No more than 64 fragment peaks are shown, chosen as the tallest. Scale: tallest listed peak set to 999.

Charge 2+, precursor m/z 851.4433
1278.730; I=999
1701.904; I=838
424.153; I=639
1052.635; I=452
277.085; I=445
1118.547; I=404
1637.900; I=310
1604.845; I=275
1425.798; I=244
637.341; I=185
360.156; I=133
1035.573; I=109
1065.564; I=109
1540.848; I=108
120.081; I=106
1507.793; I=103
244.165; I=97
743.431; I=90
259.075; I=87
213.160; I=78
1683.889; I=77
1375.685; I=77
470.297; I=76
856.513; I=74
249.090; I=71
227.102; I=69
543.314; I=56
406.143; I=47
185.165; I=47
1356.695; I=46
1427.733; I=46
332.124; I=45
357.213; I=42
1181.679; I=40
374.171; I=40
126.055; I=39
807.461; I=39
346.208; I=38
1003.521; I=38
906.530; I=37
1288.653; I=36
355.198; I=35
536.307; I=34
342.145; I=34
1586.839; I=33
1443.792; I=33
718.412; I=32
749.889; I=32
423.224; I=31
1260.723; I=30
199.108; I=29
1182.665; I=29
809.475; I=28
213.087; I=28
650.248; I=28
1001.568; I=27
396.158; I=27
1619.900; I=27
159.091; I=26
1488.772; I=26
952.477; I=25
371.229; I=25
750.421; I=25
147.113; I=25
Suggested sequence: PPPTALEM[Oxidation]VIPGHAAGK
Match probability: 0.50
Competing matches: something unlisted, probability 0.50
Precursor neutral mass: 1700.872 Da
Annotated peaks:
m/z 147.11: y1
m/z 346.21: y4
m/z 637.34: y7
m/z 750.42: y8
m/z 1507.79: y15
m/z 1604.85: y16
m/z 952.48: b9
m/z 1065.56: b10
m/z 1356.70: b13
m/z 1427.73: b14
m/z 749.89: b15++
m/z 1443.79: y15-CH4SO
m/z 1540.85: y16-CH4SO
m/z 1586.84: y16-H2O
m/z 1001.57: b10-CH4SO
m/z 1701.90: p

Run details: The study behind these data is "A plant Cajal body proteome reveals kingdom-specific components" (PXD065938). The sample originates from Nicotiana benthamiana. Digestion enzyme: trypsin. These are deconvoluted peaks, so an ion of higher charge, the precursor included, can appear at its 1+ m/z.